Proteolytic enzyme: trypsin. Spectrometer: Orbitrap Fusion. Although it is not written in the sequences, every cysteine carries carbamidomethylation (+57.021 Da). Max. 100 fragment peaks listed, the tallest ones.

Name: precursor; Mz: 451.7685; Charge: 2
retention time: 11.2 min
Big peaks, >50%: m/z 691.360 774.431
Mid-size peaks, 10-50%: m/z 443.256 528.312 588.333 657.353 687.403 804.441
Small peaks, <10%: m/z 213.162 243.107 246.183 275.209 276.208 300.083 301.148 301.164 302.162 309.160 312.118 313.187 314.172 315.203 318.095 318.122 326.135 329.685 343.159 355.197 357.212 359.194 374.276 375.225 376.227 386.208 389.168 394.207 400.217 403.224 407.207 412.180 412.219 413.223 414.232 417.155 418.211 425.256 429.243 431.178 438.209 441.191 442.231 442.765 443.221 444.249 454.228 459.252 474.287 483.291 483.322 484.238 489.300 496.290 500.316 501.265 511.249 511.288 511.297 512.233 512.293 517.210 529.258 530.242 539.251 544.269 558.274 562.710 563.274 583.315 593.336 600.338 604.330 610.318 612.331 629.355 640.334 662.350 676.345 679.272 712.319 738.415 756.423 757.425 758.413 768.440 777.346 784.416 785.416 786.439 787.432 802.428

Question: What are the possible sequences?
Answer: KSVNVEVK - confident, 99%

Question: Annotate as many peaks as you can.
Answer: 246.183 y2 | 301.148 int(SVN) | 313.187 int(VNV) | 315.203 b3 | 343.159 int(NVE) | 357.212 y3-H2O | 375.225 y3 | 400.217 int(SVNV) | 412.219 b4-NH3 | 429.243 b4 | 442.231 int(VNVE) | 442.765 precursor-H2O^2 | 443.256 precursor-NH3^2 | 474.287 y4 | 500.316 a5 | 511.288 b5-NH3 | 528.312 b5 | 588.333 y5 | 629.355 a6 | 640.334 b6-NH3 | 657.353 b6 | 687.403 y6 | 738.415 b7-H2O | 756.423 b7 | 774.431 y7
Probable co-eluting peptide: VLSDDVKK/2 at m/z 452.26, with 275.209 y2 | 374.276 y3 | 489.300 y4 | 530.242 b5 | 604.330 y5 | 691.360 y6 | 804.441 y7